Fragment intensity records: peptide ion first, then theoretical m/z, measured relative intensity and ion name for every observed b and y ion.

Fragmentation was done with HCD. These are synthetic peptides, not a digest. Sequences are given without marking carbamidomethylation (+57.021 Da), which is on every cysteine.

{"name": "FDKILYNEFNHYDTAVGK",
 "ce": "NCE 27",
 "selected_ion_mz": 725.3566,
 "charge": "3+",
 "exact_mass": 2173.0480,
 "ms2": [[147.113,240,"y(1)"],[204.134,470,"y(2)"],[263.103,100,"b(2)"],[303.203,120,"y(3)"],[391.198,220,"b(3)"],[445.722,80,"y(8)^2+"],[475.287,180,"y(5)"],[504.282,330,"b(4)"],[576.278,60,"y(10)^2+"],[590.314,70,"y(6)"],[617.366,100,"b(5)"],[640.799,60,"y(11)^2+"],[697.820,290,"y(12)^2+"],[711.346,80,"b(11)^2+"],[753.378,140,"y(7)"],[779.352,460,"y(13)^2+"],[780.429,70,"b(6)"],[835.894,999,"y(14)^2+"],[850.391,70,"b(13)^2+"],[890.437,90,"y(8)"],[892.436,460,"y(15)^2+"],[956.484,90,"y(16)^2+"],[985.968,50,"b(16)^2+"],[1004.480,90,"y(9)"],[1013.997,50,"y(17)^2+"],[1023.515,50,"b(8)"],[1151.548,110,"y(10)"]]}

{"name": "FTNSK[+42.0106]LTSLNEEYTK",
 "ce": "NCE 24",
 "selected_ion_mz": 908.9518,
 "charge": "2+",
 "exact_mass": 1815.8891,
 "ms2": [[147.113,40,"y(1)"],[248.160,120,"y(2)"],[249.123,70,"b(2)"],[363.166,70,"b(3)"],[411.224,130,"y(3)"],[450.198,70,"b(4)"],[540.266,110,"y(4)"],[620.304,180,"b(5)"],[669.309,70,"y(5)"],[684.356,50,"y(11)^2+"],[727.872,30,"y(12)^2+"],[733.388,150,"b(6)"],[783.352,300,"y(6)"],[784.894,140,"y(13)^2+"],[834.436,60,"b(7)"],[835.418,70,"y(14)^2+"],[835.899,10,"b(14)^2+"],[896.436,160,"y(7)"],[921.468,10,"b(8)"],[983.468,509,"y(8)"],[1034.552,10,"b(9)"],[1084.516,999,"y(9)"],[1148.595,20,"b(10)"],[1197.600,809,"y(10)"],[1277.637,10,"b(11)"],[1367.705,190,"y(11)"],[1406.680,20,"b(12)"],[1454.737,190,"y(12)"],[1568.780,80,"y(13)"],[1569.743,40,"b(13)"]]}

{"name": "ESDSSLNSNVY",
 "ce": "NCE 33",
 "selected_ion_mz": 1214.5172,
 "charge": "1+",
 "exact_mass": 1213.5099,
 "ms2": [[217.082,276,"b(2)"],[281.150,241,"y(2)"],[332.109,723,"b(3)"],[419.141,723,"b(4)"],[506.173,930,"b(5)"],[619.257,999,"b(6)"],[733.300,758,"b(7)"],[820.332,827,"b(8)"],[934.375,482,"b(9)"],[1033.443,689,"b(10)"]]}

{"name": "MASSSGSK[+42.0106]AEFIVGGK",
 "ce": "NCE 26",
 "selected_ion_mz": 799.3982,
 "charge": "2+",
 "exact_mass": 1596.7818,
 "ms2": [[147.113,90,"y(1)"],[203.085,380,"b(2)"],[204.134,130,"y(2)"],[261.156,999,"y(3)"],[290.117,240,"b(3)"],[360.224,669,"y(4)"],[377.149,30,"b(4)"],[464.181,60,"b(5)"],[473.308,240,"y(5)"],[495.785,20,"y(9)^2+"],[539.301,20,"y(10)^2+"],[567.811,40,"y(11)^2+"],[611.327,190,"y(12)^2+"],[620.377,330,"y(6)"],[654.843,150,"y(13)^2+"],[698.359,280,"y(14)^2+"],[733.878,160,"y(15)^2+"],[749.419,380,"y(7)"],[778.340,70,"b(8)"],[820.456,819,"y(8)"],[849.377,60,"b(9)"],[978.420,60,"b(10)"],[990.562,400,"y(9)"],[1077.594,380,"y(10)"],[1125.488,100,"b(11)"],[1134.615,909,"y(11)"],[1221.647,579,"y(12)"],[1238.572,70,"b(12)"],[1308.679,340,"y(13)"],[1337.641,80,"b(13)"],[1395.711,380,"y(14)"],[1466.749,60,"y(15)"]]}

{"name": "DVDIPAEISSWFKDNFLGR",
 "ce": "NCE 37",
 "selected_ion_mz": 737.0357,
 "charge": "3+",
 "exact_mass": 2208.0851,
 "ms2": [[175.119,245,"y(1)"],[215.103,744,"b(2)"],[232.140,71,"y(2)"],[330.130,999,"b(3)"],[345.224,51,"y(3)"],[492.293,71,"y(4)"],[498.767,31,"y(8)^2+"],[591.806,20,"y(9)^2+"],[606.336,530,"y(5)"],[635.322,71,"y(10)^2+"],[678.838,102,"y(11)^2+"],[721.363,285,"y(6)"],[735.380,61,"y(12)^2+"],[799.902,61,"y(13)^2+"],[835.420,102,"y(14)^2+"],[849.458,275,"y(7)"],[883.947,204,"y(15)^2+"],[996.526,438,"y(8)"],[1182.605,245,"y(9)"],[1269.637,265,"y(10)"],[1356.670,500,"y(11)"],[1469.754,133,"y(12)"],[1598.796,61,"y(13)"],[1669.833,20,"y(14)"]]}

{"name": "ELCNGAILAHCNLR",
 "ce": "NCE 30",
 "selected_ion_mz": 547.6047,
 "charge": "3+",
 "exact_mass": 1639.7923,
 "ms2": [[175.119,200,"y(1)"],[243.134,140,"b(2)"],[288.203,30,"y(2)"],[350.171,320,"y(5)^2+"],[385.690,310,"y(6)^2+"],[402.246,80,"y(3)"],[442.232,549,"y(7)^2+"],[498.774,599,"y(8)^2+"],[534.293,280,"y(9)^2+"],[562.277,460,"y(4)"],[562.803,889,"y(10)^2+"],[619.825,999,"y(11)^2+"],[699.336,919,"y(5)"],[699.840,889,"y(12)^2+"],[756.382,30,"y(13)^2+"],[770.373,969,"y(6)"],[883.457,909,"y(7)"],[996.541,290,"y(8)"],[1067.578,70,"y(9)"],[1124.599,60,"y(10)"]]}

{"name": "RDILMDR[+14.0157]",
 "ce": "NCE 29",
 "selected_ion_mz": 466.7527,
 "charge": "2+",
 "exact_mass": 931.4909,
 "ms2": [[189.135,999,"y(1)"],[272.135,160,"b(2)"],[304.162,30,"y(2)"],[385.219,20,"b(3)"],[435.202,60,"y(3)"],[498.303,130,"b(4)"],[548.286,130,"y(4)"],[629.344,140,"b(5)"],[661.370,350,"y(5)"],[744.371,989,"b(6)"],[776.397,270,"y(6)"]]}

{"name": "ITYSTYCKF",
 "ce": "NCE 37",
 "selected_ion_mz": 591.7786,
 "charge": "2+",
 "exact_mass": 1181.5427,
 "ms2": [[166.086,160,"y(1)"],[215.139,689,"b(2)"],[294.181,759,"y(2)"],[454.212,999,"y(3)"],[617.275,400,"y(4)"],[718.323,310,"y(5)"],[805.355,609,"y(6)"],[968.418,430,"y(7)"],[1069.466,300,"y(8)"]]}

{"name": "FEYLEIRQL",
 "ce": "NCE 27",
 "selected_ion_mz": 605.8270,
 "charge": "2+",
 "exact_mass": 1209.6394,
 "ms2": [[132.102,20,"y(1)"],[260.160,20,"y(2)"],[277.118,719,"b(2)"],[416.262,150,"y(3)"],[440.182,250,"b(3)"],[467.771,50,"y(7)^2+"],[529.346,300,"y(4)"],[553.266,20,"b(4)"],[658.388,589,"y(5)"],[682.308,30,"b(5)"],[771.472,539,"y(6)"],[934.536,999,"y(7)"],[951.493,60,"b(7)"],[1063.578,130,"y(8)"],[1079.552,10,"b(8)"]]}

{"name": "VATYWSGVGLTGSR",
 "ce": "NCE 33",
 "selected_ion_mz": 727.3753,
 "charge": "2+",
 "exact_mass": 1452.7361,
 "ms2": [[171.113,310,"b(2)"],[175.119,60,"y(1)"],[262.151,20,"y(2)"],[272.160,340,"b(3)"],[319.172,90,"y(3)"],[420.220,140,"y(4)"],[435.224,30,"b(4)"],[510.267,30,"y(10)^2+"],[533.304,60,"y(5)"],[590.326,450,"y(6)"],[621.303,30,"b(5)"],[689.394,110,"y(7)"],[708.335,20,"b(6)"],[746.416,480,"y(8)"],[833.448,999,"y(9)"],[1019.527,719,"y(10)"],[1182.590,170,"y(11)"],[1283.638,90,"y(12)"],[1354.675,20,"y(13)"]]}

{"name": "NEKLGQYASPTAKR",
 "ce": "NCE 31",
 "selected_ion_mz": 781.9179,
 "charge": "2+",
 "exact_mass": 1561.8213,
 "ms2": [[175.119,320,"y(1)"],[244.093,230,"b(2)"],[372.188,170,"b(3)"],[485.272,519,"b(4)"],[542.293,150,"b(5)"],[572.352,220,"y(5)"],[659.383,350,"y(6)"],[660.375,579,"y(12)^2+"],[730.421,450,"y(7)"],[893.484,340,"y(8)"],[1021.543,220,"y(9)"],[1078.564,999,"y(10)"],[1191.648,669,"y(11)"]]}

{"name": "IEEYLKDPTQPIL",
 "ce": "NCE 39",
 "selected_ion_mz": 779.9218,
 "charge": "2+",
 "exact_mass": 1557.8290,
 "ms2": [[132.102,30,"y(1)"],[243.134,999,"b(2)"],[245.186,270,"y(2)"],[342.239,430,"y(3)"],[372.177,609,"b(3)"],[470.297,10,"y(4)"],[535.240,220,"b(4)"],[648.324,70,"b(5)"],[668.398,20,"y(6)"],[776.419,20,"b(6)"],[891.446,160,"b(7)"],[911.520,20,"y(8)"],[988.499,10,"b(8)"],[1089.546,20,"b(9)"],[1217.605,40,"b(10)"]]}